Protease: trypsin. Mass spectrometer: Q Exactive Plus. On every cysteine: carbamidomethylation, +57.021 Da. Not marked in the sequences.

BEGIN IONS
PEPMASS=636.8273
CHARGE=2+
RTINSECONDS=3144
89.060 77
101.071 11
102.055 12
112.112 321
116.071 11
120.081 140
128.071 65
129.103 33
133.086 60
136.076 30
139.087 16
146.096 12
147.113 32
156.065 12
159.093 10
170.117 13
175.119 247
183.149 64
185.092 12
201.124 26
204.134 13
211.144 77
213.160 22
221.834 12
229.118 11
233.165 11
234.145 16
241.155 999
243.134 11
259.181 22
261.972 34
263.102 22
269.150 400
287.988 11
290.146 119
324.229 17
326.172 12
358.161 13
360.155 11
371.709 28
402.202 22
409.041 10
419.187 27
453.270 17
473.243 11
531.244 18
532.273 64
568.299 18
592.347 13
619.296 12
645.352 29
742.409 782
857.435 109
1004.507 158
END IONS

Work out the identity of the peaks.
175.119  y1 +R
290.146  y2 +D
419.187  y3 +E
532.273  y4 +I
645.352  y5 +I
742.409  y6 +P
371.709  y6^2+
857.435  y7 +D
1004.507  y8 +F
156.065  b1 +[+26.0157]-E
269.150  b2 +L
531.244  b4 +FD
128.071  a1
241.155  a2
183.149  PI-28 internal
211.144  PI internal
243.134  IE internal
263.102  FD internal
324.229  PII internal
326.172  DPI internal
358.161  IED internal
360.155  FDP internal
453.270  PIIE internal
568.299  PIIED internal
102.055  imm(E)
120.081  imm(F)

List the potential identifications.
[+26.0157]-ELFDPIIEDR
Match confidence: 0.90